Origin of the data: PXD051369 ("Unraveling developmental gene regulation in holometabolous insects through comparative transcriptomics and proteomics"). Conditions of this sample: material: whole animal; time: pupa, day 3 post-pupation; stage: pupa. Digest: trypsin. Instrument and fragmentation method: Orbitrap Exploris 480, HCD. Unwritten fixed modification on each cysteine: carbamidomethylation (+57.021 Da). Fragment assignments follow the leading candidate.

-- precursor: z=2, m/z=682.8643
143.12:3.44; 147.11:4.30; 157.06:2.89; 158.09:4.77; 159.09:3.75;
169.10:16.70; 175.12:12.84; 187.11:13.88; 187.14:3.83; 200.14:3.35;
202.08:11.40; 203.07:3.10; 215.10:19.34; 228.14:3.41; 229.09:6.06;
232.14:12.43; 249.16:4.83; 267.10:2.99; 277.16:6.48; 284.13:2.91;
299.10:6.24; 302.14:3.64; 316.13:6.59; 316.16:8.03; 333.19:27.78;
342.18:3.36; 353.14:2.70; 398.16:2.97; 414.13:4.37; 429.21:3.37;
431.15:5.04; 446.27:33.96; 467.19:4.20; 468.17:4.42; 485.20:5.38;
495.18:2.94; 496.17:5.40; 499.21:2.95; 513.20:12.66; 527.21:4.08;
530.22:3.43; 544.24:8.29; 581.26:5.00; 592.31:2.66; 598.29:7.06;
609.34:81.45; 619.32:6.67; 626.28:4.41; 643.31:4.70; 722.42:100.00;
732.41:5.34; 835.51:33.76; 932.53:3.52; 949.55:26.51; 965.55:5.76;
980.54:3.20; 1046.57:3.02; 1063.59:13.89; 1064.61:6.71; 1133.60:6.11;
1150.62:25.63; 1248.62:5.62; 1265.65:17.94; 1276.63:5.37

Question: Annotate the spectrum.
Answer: 158.09 y1-NH3, 175.12 y1, 187.11 a2, 200.14 internal NL-CO, 202.08 internal SN, 203.07 internal DS, 215.10 b2, 228.14 internal NL, 229.09 internal NN, 232.14 y2, 249.16 internal LY-CO, 277.16 internal LY, 284.13 b3-H2O, 302.14 b3, 316.13 internal SNN, 316.16 y3-NH3, 333.19 y3, 342.18 internal NNL, 398.16 b4-H2O, 431.15 internal DSNN, 446.27 y4, 513.20 b5-NH3, 530.22 b5, 592.31 y5-NH3, 609.34 y5, 626.28 b6-NH3, 643.31 b6, 722.42 y6, 835.51 y7, 949.55 y8, 1046.57 y9-NH3, 1063.59 y9, 1133.60 b10, 1150.62 y10, 1248.62 y11-NH3, 1265.65 y11

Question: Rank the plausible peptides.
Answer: VDSNNLLYITGR (very high, 99%)